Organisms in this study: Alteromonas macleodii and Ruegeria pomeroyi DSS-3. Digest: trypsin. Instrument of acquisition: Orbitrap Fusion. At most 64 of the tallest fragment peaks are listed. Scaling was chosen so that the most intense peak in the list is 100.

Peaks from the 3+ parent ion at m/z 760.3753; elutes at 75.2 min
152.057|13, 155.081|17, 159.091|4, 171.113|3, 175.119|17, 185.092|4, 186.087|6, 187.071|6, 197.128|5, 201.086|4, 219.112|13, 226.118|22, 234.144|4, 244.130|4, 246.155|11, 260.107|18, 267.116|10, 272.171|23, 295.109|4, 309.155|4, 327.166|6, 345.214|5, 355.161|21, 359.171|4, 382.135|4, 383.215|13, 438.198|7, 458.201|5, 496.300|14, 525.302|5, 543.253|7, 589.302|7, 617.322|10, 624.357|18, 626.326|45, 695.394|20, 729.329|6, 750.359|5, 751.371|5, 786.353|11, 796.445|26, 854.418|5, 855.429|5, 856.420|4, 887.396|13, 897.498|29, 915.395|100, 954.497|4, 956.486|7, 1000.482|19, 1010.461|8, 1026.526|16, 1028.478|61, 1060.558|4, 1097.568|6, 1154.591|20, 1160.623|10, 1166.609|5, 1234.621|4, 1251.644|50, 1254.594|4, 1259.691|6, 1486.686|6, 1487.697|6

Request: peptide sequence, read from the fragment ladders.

Neutral mass 2278.104 Da (precursor m/z 760.3753, 3+).

From a start of water plus a proton (19.018), the y ions read from the C-terminal end:
y1 175.119: +156.101 = R
y2 246.155: +71.036 = A
y3 383.215: +137.060 = H
y4 496.300: +113.085 = L/I
y5 624.357: +128.057 = Q
y6 695.394: +71.037 = A
y7 796.445: +101.051 = T
y8 897.498: +101.053 = T
y9 1026.526: +129.028 = E
y10 1097.568: +71.042 = A
y11 1154.591: +57.023 = G
y12 1251.644: +97.053 = P
From: last y ion; to: whole peptide (MH+); difference: 1027.47 = an unresolved gap

b ions read from the N-terminal end; the starting point is a proton (1.007):
b ion 543.253: +542.246 = an unresolved gap
b ion 729.329: +186.076 = W
b ion 786.353: +57.024 = G
b ion 915.395: +129.042 = E
b ion 1028.478: +113.083 = L/I

What the steps support is [542.246 Da]WGELPGAETTAQLHAR; they leave the rest open. I and L are not distinguished.

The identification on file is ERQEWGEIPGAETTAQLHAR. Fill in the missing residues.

- ERQE: calculated 542.245, observed 542.246
The whole peptide comes to 2278.109 Da, against 2278.104 measured.

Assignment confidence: 99%
Peak identities:
mz,ion
155.081,int PG
159.091,W immonium
175.119,y1
187.071,int GE
201.086,int AE
226.118,int PGA
246.155,y2
355.161,int PGAE
383.215,y3
458.201,b7^2
496.300,y4
543.253,b4
617.322,y12-H2O^2
624.357,y5
626.326,y12^2
695.394,y6
729.329,b5
786.353,b6
796.445,y7
887.396,a7
897.498,y8
915.395,b7
1000.482,a8
1010.461,b8-H2O
1026.526,y9
1028.478,b8
1097.568,y10
1154.591,y11
1234.621,y12-NH3
1251.644,y12